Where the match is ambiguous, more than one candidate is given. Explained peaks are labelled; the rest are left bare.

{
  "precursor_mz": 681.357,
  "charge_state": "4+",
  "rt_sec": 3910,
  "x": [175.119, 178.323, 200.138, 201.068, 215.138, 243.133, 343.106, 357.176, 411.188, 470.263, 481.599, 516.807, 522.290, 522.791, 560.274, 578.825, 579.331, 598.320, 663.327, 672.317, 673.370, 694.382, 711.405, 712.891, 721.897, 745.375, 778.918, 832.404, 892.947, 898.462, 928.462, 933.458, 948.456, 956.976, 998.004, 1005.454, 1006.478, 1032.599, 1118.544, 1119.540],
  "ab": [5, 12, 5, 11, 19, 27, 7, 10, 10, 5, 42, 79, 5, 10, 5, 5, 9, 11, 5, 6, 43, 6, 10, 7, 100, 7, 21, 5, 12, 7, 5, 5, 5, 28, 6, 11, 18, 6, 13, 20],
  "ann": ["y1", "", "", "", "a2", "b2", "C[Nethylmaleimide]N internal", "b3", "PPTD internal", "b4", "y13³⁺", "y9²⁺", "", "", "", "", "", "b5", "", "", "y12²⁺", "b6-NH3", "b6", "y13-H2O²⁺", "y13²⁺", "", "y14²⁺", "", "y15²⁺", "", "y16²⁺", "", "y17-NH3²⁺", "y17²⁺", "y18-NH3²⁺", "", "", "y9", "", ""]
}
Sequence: LENIQIVGAC[Nethylmaleimide]NPPTDPGRVPLTHR (very high, 99%)
Mods: N-ethylmaleimide on C10
Formula: C118H192N36O36S
Calculated mass: 2721.4021 Da
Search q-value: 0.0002
Measured neutral mass: 2721.399 Da

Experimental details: Organisms in this study: Yarrowia lipolytica and Rhodotorula toruloides. Recorded for this sample: strain: IFO0880; material: cells; method: label-free data-dependent acquisition, Orbitrap Fusion Lumos. Protease for the digest: trypsin. Fragment ions were generated by HCD.